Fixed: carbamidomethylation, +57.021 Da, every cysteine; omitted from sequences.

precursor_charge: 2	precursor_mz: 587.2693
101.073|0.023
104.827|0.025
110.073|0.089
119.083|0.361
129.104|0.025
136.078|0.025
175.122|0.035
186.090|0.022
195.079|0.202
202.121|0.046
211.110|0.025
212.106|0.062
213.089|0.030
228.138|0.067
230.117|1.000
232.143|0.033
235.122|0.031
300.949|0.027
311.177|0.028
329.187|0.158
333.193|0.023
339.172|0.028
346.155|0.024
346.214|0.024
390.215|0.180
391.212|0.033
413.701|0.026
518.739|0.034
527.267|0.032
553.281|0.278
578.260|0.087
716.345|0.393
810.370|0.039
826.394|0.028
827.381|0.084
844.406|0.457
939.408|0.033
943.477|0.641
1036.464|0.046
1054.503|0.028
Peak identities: 175.122 y1; 810.370 y6; 939.408 y7; 1036.464 y8; 518.739 y8^2; 235.122 b2; 346.155 b3-18; 578.260 prec-18^2; 110.073 Imm-H
Call: HPEFNMENR
Confidence: 0.90
Chemical formula: C49H72N16O16S
Calculated mass: 1172.5033 Da
Protein: Fructose-1,6-bisphosphatase class 3 (fbp, A0A2X0R7D9)
Protein positions: 326-334
Precursor neutral mass: 1172.524 Da
Order not fixed by the main ion series: F4-N8
Further peaks fit a co-eluting peptide: TQVQYYGTGR (2+, m/z 586.80): 230.117 b2; 232.143 y2; 329.187 b3; 333.193 y3; 390.215 y4; 553.281 y5; 716.345 y6; 844.406 y7; 943.477 y8

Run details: Recorded for this sample: material: bacterial cells; medium: meat simulation medium; time: exponential growth phase. Protease used: trypsin. Fragmentation: HCD; instrument: Q Exactive HF-X.